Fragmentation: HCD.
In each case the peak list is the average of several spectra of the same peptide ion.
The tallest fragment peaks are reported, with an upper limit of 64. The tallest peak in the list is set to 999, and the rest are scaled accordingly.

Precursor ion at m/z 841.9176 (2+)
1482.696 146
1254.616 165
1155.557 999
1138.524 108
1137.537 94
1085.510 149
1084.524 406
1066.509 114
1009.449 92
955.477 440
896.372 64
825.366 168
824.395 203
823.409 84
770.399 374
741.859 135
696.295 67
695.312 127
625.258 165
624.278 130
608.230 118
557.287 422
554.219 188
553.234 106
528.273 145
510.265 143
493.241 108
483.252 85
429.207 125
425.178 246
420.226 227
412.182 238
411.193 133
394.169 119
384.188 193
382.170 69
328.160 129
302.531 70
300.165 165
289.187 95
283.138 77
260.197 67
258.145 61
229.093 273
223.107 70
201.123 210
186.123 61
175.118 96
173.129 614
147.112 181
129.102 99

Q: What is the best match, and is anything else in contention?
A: SIGGNVAENAGGVHC[+57.0215]LK
P(correct): 0.99
Other possibilities: none

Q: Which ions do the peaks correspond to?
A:
ion	m/z
y1-H2O+	129.102
y1+	147.112
a2+	173.129
b2+	201.123
int(GGN)	229.093
b3+	258.145
y2+	260.197
int(GGNV)	328.160
b5-H2O+	411.193
b5-NH3+	412.182
y3+	420.226
b5+	429.207
b6-H2O+	510.265
b6+	528.273
y4+	557.287
y15++	741.859
y7+	770.399
b9-H2O+	824.395
b9-NH3+	825.366
y9+	955.477
y10-H2O+	1066.509
y10+	1084.524
y10+ isotope	1085.510
y11-H2O+	1137.537
y11-NH3+	1138.524
y11+	1155.557
y12+	1254.616
y15+	1482.696